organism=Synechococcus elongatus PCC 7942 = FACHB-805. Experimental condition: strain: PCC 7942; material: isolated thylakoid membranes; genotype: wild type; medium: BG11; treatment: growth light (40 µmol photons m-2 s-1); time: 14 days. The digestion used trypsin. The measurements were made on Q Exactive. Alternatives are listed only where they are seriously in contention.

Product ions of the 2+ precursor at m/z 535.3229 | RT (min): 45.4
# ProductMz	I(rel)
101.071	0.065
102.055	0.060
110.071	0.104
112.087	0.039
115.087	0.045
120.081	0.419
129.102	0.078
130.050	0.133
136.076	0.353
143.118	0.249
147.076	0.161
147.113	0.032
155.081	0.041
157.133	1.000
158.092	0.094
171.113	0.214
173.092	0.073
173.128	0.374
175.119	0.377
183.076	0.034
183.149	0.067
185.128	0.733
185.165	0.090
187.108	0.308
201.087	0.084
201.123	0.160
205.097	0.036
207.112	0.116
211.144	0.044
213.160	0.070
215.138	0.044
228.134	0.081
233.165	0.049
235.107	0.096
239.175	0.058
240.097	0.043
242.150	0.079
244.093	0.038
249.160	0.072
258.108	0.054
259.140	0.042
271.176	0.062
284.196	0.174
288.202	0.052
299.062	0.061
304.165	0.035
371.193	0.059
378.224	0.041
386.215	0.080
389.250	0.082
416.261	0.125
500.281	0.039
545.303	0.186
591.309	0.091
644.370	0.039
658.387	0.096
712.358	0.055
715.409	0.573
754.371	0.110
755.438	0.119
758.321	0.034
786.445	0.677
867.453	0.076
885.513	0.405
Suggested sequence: AIVAGLEQIR
Match confidence: high, 99%
Monoisotopic mass: 1068.6291 Da
Precursor error: +2.0 ppm
Bonds covered: 8 of 9
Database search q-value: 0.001
Peptide ends: one end was not made by the enzyme
Residues whose order the peaks leave open: A1-I2
Ion assignments: 101.071 [imm(Q)], 102.055 [imm(E)], 112.087 [imm(R-NH3)], 143.118 [int. VA-CO], 157.133 [a2], 158.092 [y1-NH3], 171.113 [int. VA], 175.119 [y1], 185.128 [b2], 185.165 [int. IV-CO], 213.160 [int. IV], 228.134 [int. VAG], 240.097 [int. EQ-H2O], 242.150 [int. QI], 258.108 [int. EQ], 271.176 [y2-NH3], 284.196 [b3], 288.202 [y2], 371.193 [int. LEQ], 416.261 [y3], 545.303 [y4], 658.387 [y5], 715.409 [y6], 786.445 [y7], 885.513 [y8]